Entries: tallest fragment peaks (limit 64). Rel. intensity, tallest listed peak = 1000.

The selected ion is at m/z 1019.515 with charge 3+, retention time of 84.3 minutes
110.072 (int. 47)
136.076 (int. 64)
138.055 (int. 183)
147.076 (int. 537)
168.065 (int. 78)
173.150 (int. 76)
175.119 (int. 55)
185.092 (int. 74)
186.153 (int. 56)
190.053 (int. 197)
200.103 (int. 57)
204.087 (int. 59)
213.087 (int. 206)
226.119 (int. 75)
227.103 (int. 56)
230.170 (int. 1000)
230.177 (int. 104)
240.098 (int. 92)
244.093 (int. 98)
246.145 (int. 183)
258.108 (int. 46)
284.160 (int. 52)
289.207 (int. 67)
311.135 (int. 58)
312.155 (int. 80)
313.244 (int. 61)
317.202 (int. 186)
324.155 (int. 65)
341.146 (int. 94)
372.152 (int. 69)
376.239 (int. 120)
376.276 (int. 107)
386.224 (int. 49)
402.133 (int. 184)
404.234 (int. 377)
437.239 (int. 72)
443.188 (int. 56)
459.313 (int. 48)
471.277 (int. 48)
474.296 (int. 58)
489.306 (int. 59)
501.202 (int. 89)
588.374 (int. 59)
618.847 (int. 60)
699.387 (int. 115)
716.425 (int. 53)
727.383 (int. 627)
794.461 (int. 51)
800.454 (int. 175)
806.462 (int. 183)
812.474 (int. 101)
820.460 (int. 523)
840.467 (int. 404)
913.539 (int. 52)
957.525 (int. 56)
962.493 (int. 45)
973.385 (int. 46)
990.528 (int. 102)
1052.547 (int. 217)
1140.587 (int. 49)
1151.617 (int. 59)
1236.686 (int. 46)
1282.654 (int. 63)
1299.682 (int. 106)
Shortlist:
#1 (tmt)-SSPPELPDVMK(tmt)PQDSGSSANEQAVQ (good, 90%)
Modified residues: a TMT 6/10/11-plex tag on the N-terminus and a TMT 6/10/11-plex tag on K11
Molecular formula: C123[13C]8H212N32[15N]2O47S
Calculated mass: 3055.5174 Da
Bonds covered: 11 of 24
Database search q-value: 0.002
Neutral mass: 3055.523 Da
Order not fixed by the main ion series: P3-E5, P7-D8, P12-D14, S15-A23
Matched peaks:
* 147.076 = y1
* 185.092 = internal SP
* 200.103 = internal QA
* 213.087 = internal PD
* 226.119 = internal PQ
* 227.103 = internal PE
* 230.170 = cleaved tag
* 240.098 = internal EQ-H2O
* 244.093 = internal QD
* 246.145 = y2
* 258.108 = internal EQ
* 289.207 = a1
* 312.155 = internal PDV
* 317.202 = b1
* 324.155 = internal PPE
* 341.146 = internal PQD
* 372.152 = internal NEQ
* 376.239 = a2
* 386.224 = b2-H2O
* 404.234 = b2
* 437.239 = internal PPEL
* 443.188 = internal ANEQ
* 489.306 = internal MK(tmt)
* 588.374 = internal VMK(tmt)
* 699.387 = a5
* 727.383 = b5
* 800.454 = internal PDVMK(tmt)
* 812.474 = a6
* 820.460 = b11++
* 840.467 = b6
* 990.528 = b14++
* 1052.547 = b8
* 1140.587 = b18-H2O++
* 1151.617 = b9
* 1282.654 = b10

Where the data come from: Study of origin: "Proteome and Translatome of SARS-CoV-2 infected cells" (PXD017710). This one is from Homo sapiens. Proteolysis: trypsin. The peptide ions were fragmented by HCD; the mass spectrometer was Q Exactive HF.